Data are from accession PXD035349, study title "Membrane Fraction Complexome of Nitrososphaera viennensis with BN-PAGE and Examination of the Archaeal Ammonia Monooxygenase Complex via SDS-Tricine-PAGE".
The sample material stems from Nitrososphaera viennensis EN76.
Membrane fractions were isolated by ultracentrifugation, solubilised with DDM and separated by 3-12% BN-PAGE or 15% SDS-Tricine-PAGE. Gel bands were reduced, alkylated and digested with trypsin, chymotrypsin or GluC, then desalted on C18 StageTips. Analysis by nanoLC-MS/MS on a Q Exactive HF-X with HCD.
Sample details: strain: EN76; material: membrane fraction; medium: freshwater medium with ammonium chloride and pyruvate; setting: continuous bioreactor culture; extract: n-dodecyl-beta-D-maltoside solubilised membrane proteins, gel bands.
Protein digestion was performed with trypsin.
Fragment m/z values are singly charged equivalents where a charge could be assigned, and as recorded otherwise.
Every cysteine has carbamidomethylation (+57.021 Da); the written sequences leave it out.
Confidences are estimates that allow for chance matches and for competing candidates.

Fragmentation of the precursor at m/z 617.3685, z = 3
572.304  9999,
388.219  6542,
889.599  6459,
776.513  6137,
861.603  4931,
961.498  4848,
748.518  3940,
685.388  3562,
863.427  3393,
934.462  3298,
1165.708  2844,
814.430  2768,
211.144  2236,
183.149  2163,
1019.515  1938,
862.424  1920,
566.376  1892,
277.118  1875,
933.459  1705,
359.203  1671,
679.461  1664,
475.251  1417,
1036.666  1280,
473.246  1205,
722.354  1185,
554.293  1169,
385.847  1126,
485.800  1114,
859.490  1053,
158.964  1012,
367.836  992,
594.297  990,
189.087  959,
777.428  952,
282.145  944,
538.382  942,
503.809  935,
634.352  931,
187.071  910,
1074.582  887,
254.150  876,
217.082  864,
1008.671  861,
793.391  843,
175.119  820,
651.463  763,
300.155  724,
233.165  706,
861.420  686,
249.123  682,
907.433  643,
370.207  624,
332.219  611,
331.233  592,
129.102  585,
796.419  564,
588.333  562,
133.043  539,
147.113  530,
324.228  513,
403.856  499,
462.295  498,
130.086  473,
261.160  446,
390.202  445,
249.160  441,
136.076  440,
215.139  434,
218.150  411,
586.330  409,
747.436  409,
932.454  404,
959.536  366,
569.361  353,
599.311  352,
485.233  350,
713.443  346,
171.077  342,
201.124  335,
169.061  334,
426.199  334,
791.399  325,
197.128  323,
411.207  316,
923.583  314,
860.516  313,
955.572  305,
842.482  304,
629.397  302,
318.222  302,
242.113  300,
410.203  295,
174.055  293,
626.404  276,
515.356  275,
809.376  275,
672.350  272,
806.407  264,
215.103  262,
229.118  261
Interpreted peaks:
129.10	y1-H2O+
130.09	y1-NH3+
147.11	y1+
183.15	int. PI-CO
211.14	int. PI
233.17	int. IF-CO
242.11	int. SPG
249.12	int. FE-CO
261.16	int. IF
277.12	int. FE
282.15	int. PSP
324.23	int. IPL
332.22	b6++
370.21	y4-H2O+
388.22	y4+
390.20	int. IFE
426.20	int. PSPGS
475.25	y5+
538.38	a5+
554.29	y6-H2O+
566.38	b5+
572.30	y6+
634.35	y12-NH3++
685.39	y7+
748.52	a7+
776.51	b7+
796.42	y8-H2O+
814.43	y8+
861.60	a8+
889.60	b8+
961.50	y9+
1008.67	a9+
1036.67	b9+
1074.58	y10+
1165.71	b10+
Candidate: AKRPIPLIFELPSPGSK (confidence 99%)
Modified residues: none; Molecular formula: C87H144N22O22; Calculated mass: 1849.0826 Da; Error: +0.6 ppm; Bond coverage: 10 of 16; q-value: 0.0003; Protein: Archaeal A1A0-type ATP synthase, subunit F (atpF, A0A060HNI0); Species: Nitrososphaera viennensis; Observed mass: 1849.084 Da